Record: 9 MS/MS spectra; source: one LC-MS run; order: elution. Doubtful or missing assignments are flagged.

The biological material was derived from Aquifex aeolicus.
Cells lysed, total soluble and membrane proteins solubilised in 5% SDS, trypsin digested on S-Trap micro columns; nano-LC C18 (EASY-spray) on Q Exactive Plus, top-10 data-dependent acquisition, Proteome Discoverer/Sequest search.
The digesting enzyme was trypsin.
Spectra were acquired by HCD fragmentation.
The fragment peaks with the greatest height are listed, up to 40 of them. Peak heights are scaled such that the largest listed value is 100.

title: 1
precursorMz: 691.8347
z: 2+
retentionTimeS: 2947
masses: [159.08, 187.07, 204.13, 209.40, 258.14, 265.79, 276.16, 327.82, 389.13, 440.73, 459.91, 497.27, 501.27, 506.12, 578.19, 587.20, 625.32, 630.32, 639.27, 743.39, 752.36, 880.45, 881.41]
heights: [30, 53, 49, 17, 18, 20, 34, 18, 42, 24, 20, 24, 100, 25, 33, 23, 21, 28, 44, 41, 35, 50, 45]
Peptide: DASDIHIEPQEK selected as M+1
Assignment confidence: secure, 99%
Order not fixed by the main ion series: D1-A2, S3-D4, P9-Q10, E11-K12
Peaks accounted for: 276.16 = y2, 501.27 = y4, 630.32 = y5, 743.39 = y6, 880.45 = y7, 440.73 = y7²⁺, 497.27 = y8²⁺, 187.07 = b2, 389.13 = b4, 639.27 = b6, 752.36 = b7, 881.41 = b8, 258.14 = y2-H2O, 159.08 = a2

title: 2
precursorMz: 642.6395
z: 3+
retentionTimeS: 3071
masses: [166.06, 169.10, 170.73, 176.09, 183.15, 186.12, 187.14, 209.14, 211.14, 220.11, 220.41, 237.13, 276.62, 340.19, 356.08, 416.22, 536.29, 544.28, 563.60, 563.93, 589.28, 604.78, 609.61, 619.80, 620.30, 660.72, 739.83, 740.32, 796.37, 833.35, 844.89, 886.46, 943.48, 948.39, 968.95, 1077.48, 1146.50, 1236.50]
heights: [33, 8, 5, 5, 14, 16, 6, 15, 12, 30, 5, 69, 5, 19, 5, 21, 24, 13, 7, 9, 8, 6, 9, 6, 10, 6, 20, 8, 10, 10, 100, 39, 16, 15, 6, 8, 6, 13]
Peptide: VHPIELC[Carbamidomethyl]KDC[Carbamidomethyl]EGAPGSR selected as M+1
Assignment confidence: secure, 99%
Order not fixed by the main ion series: V1-H2, E5-L6, C7-K8, C10-E11, G12-A13, P14-R17
Peaks accounted for: 416.22 = y4, 544.28 = y6, 833.35 = y8, 948.39 = y9, 1236.50 = y11, 739.83 = y13²⁺, 796.37 = y14²⁺, 844.89 = y15²⁺, 237.13 = b2, 209.14 = a2, 169.10 = internal AP, 183.15 = internal PI-CO, 211.14 = internal PI, 340.19 = internal PIE

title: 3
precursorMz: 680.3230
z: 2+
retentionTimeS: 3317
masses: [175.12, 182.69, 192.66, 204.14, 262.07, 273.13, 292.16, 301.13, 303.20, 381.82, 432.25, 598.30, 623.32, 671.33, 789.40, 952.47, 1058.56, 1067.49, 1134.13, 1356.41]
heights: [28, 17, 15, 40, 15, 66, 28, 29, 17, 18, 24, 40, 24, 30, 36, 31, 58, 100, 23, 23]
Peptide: YKDYVEEEVGK selected as M+1
Assignment confidence: probable, 90%
Order not fixed by the main ion series: V5-E7, G10-K11
Peaks accounted for: 204.14 = y2, 303.20 = y3, 432.25 = y4, 789.40 = y7, 952.47 = y8, 1067.49 = y9, 598.30 = y10²⁺, 292.16 = b2

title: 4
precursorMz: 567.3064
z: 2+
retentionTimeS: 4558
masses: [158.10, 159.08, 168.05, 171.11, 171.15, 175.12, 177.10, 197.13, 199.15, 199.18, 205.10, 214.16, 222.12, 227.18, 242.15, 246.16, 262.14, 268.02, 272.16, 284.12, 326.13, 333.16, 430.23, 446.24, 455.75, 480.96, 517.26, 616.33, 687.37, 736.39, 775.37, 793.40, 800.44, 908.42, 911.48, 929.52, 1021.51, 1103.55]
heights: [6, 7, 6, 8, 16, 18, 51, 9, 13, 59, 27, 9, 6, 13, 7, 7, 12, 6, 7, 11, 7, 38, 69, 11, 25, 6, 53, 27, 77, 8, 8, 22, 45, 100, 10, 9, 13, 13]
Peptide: GFQIAVSPADK selected as M+1
Assignment confidence: secure, 99%
Order not fixed by the main ion series: G1-F2, P8-A9, D10-K11
Peaks accounted for: 262.14 = y2, 430.23 = y4, 517.26 = y5, 616.33 = y6, 687.37 = y7, 205.10 = b2, 333.16 = b3, 446.24 = b4, 911.48 = y9-NH3, 455.75 = y9-H2O²⁺, 177.10 = a2, 171.11 = internal AV, 214.16 = internal QI-CO, 242.15 = internal QI, 284.12 = internal PAD

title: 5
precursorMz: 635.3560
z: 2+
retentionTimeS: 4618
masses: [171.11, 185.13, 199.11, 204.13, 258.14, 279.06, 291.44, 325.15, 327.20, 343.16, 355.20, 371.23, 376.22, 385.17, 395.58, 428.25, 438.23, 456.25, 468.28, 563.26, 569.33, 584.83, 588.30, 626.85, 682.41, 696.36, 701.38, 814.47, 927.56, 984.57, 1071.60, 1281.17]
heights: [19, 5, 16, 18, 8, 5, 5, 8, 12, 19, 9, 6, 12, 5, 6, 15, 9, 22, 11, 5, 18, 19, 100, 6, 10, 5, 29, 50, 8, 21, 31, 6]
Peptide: no reliable match

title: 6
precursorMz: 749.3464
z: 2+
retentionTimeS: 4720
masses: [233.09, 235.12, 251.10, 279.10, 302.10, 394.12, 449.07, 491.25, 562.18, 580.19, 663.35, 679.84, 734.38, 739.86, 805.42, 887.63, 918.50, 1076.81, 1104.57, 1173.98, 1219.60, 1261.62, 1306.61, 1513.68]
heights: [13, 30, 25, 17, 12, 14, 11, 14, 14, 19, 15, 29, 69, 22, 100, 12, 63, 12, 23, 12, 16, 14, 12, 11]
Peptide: N[Deamidated]YDGEIAATASTQR
Assignment confidence: probable, 95%
Order not fixed by the main ion series: N1-Y2, G4-E5, T9-A10, S11-R14
Peaks accounted for: 491.25 = y4, 663.35 = y6, 734.38 = y7, 805.42 = y8, 918.50 = y9, 1104.57 = y11, 1219.60 = y12, 279.10 = b2, 394.12 = b3, 580.19 = b5, 562.18 = b5-H2O, 251.10 = a2, 302.10 = internal DGE

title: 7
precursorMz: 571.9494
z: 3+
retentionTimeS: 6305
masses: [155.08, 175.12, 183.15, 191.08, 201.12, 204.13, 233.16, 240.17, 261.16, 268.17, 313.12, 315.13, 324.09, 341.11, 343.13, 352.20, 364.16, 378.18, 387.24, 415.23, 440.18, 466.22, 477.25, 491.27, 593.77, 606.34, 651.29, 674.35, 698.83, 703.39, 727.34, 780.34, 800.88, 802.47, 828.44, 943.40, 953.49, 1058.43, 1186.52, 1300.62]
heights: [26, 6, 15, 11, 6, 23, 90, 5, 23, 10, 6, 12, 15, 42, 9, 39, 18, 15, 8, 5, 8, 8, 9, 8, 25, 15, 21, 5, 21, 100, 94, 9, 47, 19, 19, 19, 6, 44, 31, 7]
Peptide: IFGPIKDYEC[Propionamide]LC[Carbamidomethyl]GK
Assignment confidence: probable, 90%
Order not fixed by the main ion series: G13-K14
Peaks accounted for: 204.13 = y2, 364.16 = y3, 477.25 = y4, 651.29 = y5, 780.34 = y6, 943.40 = y7, 1058.43 = y8, 1186.52 = y9, 593.77 = y9²⁺, 698.83 = y11²⁺, 466.22 = y11³⁺, 727.34 = y12²⁺, 800.88 = y13²⁺, 261.16 = b2, 415.23 = b4, 233.16 = a2, 387.24 = a4, 155.08 = internal GP, 268.17 = internal GPI

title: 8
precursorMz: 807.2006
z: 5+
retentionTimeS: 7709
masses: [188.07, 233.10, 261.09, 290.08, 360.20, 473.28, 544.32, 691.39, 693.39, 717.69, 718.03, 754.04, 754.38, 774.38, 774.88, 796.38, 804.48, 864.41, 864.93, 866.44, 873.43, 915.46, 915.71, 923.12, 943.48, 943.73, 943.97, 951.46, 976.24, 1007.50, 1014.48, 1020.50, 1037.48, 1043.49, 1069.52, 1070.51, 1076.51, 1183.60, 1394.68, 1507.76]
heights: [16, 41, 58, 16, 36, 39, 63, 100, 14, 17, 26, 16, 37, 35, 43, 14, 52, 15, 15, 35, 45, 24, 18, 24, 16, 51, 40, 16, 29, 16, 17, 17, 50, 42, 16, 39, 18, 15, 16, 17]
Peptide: MELGEPDESGRPRPVPVPNSEHIIEC[Carbamidomethyl]DSVIFAIGQR selected as M+1
Assignment confidence: probable, 85%
Runners-up: other, outside chance, 15%
Order not fixed by the main ion series: M1-E2, L3-S20, E21-I23, E25-D27, G34-R36
Peaks accounted for: 360.20 = y3, 473.28 = y4, 544.32 = y5, 691.39 = y6, 804.48 = y7, 1394.68 = y12, 1507.76 = y13, 754.38 = y13²⁺, 943.97 = y16²⁺, 261.09 = b2, 1014.48 = b27³⁺, 1043.49 = b28³⁺, 1076.51 = b29³⁺, 915.46 = b17-NH3²⁺, 1020.50 = b19-H2O²⁺, 233.10 = a2, 290.08 = internal EC[Carbamidomethyl]

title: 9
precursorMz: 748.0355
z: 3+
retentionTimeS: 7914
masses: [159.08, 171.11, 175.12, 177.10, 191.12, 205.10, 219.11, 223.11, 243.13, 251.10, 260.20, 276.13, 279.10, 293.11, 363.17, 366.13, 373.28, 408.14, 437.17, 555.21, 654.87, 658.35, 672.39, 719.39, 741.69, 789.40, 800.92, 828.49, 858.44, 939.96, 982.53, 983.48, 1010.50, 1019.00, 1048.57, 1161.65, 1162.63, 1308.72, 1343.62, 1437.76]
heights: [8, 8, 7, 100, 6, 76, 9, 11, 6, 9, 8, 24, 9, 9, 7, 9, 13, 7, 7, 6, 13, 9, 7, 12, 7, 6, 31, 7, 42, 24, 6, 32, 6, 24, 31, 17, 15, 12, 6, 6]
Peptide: GFASYDYEFIGYRPSDLIK selected as M+1
Assignment confidence: secure, 99%
Order not fixed by the main ion series: G1-F2, G11-Y12, P14-D16, I18-K19
Peaks accounted for: 260.20 = y2, 373.28 = y3, 672.39 = y6, 828.49 = y7, 1048.57 = y9, 1161.65 = y10, 1308.72 = y11, 654.87 = y11²⁺, 1437.76 = y12, 719.39 = y12²⁺, 800.92 = y13²⁺, 858.44 = y14²⁺, 939.96 = y15²⁺, 983.48 = y16²⁺, 1019.00 = y17²⁺, 205.10 = b2, 276.13 = b3, 363.17 = b4, 1010.50 = y17-NH3²⁺, 177.10 = a2, 741.69 = precursor-H2O³⁺, 159.08 = internal AS, 171.11 = internal IG, 191.12 = internal FA-CO, 219.11 = internal FA, 223.11 = internal SY-CO, 251.10 = internal SY, 279.10 = internal YD, 293.11 = internal YE, 366.13 = internal SYD, 408.14 = internal DYE, 437.17 = internal ASYD, 555.21 = internal DYEF